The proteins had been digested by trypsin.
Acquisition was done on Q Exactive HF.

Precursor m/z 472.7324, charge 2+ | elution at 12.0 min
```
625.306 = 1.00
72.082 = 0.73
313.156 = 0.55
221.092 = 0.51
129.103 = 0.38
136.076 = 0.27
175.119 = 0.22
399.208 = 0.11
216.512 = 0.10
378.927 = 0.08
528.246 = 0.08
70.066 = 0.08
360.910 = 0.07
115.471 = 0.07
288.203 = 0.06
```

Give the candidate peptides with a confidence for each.
YGVPESHR
Conf.: 99%

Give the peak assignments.
ion	m/z
y1	175.119
y3	399.208
y4	528.246
y5	625.306
y5(2+)	313.156
b2	221.092
imm P	70.066
imm V	72.082
imm Y	136.076

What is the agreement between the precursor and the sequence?
Calc. m/z 472.7329, error -1.0 ppm.

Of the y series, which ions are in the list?
y1, y3, y4 and y5.